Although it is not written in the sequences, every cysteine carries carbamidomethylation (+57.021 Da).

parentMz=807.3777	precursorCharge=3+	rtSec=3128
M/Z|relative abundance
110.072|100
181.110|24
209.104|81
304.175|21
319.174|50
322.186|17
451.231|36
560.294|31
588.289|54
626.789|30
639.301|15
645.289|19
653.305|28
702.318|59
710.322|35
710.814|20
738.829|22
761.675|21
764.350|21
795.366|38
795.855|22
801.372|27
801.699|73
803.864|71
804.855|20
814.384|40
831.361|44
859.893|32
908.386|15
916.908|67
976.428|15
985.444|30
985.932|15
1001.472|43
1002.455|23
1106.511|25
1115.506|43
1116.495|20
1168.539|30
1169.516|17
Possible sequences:
1) HALEHPEPGAEHNGLEGPNDSGR 0.99
Monoisotopic mass: 2419.0901 Da
Precursor error: +8.7 ppm
Protein match: Ankyrin repeat domain-containing protein 2 (ANKRD2, Q9GZV1)
Residues: 329-351
Species: Homo sapiens
Observed mass: 2419.111 Da
Peak assignments: 110.072: Imm-H | 209.104: b2 | 801.699: precursor-NH3^3 | 803.864: y16^2 | 916.908: y18^2 | 702.318: y7 | 588.289: b5 | 319.174: y3 | 831.361: y8 | 1001.472: y10 | 1115.506: y11 | 814.384: b7 | 795.366: b15^2 | 451.231: b4 | 710.322: b13^2 | 859.893: b16^2 | 560.294: a5 | 626.789: y12^2 | 1168.539: b11 | 985.444: y19^2 | 653.305: b12^2 | 801.372: precursor-H2O^3 | 1106.511: y21^2 | 181.110: a2 | 738.829: b14^2 | 304.175: b3-H2O | 645.289: y6 | 322.186: b3 | 908.386: y18-NH3^2 | 976.428: y19-H2O^2

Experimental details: Source species: Homo sapiens. Sample details: material: cell line; strain: IGROV1. enzyme=trypsin. Fragmentation technique: HCD.